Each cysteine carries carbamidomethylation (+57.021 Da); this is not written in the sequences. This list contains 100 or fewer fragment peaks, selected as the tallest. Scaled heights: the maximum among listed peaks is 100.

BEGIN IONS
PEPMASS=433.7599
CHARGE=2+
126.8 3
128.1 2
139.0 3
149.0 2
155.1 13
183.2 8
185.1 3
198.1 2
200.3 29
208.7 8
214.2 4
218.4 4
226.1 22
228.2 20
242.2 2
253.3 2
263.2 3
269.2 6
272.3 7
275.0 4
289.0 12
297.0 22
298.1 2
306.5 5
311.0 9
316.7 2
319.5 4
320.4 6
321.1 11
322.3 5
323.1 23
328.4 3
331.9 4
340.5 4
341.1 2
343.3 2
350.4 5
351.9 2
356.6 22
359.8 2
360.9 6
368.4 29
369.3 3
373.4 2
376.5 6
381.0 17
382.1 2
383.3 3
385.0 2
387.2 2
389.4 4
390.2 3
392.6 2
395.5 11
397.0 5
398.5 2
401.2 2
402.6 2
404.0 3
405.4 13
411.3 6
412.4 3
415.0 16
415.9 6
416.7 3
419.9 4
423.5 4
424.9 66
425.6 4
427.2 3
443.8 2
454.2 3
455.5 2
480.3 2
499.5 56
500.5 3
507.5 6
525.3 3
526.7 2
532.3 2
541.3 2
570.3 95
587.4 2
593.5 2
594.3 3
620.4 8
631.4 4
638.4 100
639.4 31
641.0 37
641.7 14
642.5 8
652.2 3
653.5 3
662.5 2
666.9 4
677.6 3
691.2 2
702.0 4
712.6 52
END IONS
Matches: {"GPAAAPAIAK": "99%"}
PTMs: none
Elemental formula: C39H67N11O11
Error: +3.6 ppm
Backbone bonds with an ion: 5 of 9
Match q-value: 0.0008
Protein: Protein transport protein SEC31 (M408DRAFT_326730, A0A0C3BNP5)
Protein positions: 935-944
Taxon: Serendipita vermifera
Measured neutral mass: 865.505 Da
Stretches of unproven order: P6-K10
Explained peaks: b2 155.1; y2-H2O 200.3; b3 226.1; b4 297.0; y7(2+) 321.1; y8(2+) 356.6; b5 368.4; b5 isotope 369.3; y9(2+) 405.4; parent-H2O(2+) 424.9; y5 499.5; y5 isotope 500.5; y6 570.3; b8-H2O 631.4; y7 641.0; y8 712.6

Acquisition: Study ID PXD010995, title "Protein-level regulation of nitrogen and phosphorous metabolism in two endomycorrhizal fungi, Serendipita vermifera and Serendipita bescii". The sample comes from Serendipita vermifera MAFF 305830. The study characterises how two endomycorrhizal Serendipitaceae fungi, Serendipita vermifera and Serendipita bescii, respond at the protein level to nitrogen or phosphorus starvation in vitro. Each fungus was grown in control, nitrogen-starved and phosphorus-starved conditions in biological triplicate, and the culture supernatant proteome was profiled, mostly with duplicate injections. Enzyme: trypsin. Expect fragment mass errors of up to 0.5 m/z.